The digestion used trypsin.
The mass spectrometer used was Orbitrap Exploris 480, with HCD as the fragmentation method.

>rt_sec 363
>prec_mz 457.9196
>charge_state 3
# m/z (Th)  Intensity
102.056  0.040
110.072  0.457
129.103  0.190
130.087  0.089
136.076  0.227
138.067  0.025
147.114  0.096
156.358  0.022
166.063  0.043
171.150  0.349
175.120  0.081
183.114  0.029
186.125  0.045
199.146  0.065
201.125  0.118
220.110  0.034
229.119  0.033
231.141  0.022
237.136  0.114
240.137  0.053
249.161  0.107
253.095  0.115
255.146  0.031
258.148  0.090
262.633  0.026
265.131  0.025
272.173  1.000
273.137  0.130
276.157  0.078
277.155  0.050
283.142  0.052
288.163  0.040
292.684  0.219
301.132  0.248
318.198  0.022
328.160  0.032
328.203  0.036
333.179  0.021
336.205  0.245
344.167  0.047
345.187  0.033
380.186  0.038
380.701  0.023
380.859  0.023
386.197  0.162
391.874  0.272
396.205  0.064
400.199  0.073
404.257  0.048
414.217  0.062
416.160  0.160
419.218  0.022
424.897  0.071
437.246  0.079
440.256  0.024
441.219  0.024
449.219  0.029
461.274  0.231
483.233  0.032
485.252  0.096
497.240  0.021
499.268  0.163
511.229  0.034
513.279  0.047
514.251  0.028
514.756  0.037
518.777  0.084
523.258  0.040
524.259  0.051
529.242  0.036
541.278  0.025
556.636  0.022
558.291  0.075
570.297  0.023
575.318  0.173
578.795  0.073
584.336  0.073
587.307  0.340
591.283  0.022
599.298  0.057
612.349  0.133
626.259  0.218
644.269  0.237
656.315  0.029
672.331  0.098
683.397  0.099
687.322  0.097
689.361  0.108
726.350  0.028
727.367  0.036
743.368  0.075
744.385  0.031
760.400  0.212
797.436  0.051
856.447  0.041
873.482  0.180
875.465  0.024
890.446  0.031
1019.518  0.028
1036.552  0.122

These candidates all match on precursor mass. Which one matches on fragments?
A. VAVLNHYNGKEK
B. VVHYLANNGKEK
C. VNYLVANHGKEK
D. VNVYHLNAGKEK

B, VVHYLANNGKEK. How many b and y ions match? 8 for A, 22 for B, 5 for C and 5 for D.

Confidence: high
Labelled peaks: 102.056 Imm-E; 110.072 Imm-H; 129.103 y1-H2O; 130.087 y1-NH3; 136.076 Imm-Y; 147.114 y1; 171.150 a2; 186.125 internal-GK; 199.146 b2; 231.141 y4++; 237.136 internal-VH; 249.161 internal-YL-CO; 258.148 y2-H2O; 273.137 internal-HY-CO; 276.157 y2; 277.155 internal-YL; 288.163 y5++; 301.132 internal-HY; 318.198 b3-H2O; 336.205 b3; 345.187 y6++; 380.701 y7++; 391.874 y10+++; 400.199 internal-VHY; 404.257 y3; 414.217 internal-HYL; 424.897 y11+++; 437.246 y8++; 461.274 y4; 485.252 internal-HYLA; 499.268 b4; 518.777 y9++; 558.291 y5-NH3; 575.318 y5; 578.795 y10-NH3++; 587.307 y10++; 612.349 b5; 672.331 y6-NH3; 683.397 b6; 689.361 y6; 743.368 y7-NH3; 760.400 y7; 797.436 b7; 856.447 y8-NH3; 873.482 y8; 1019.518 y9-NH3; 1036.552 y9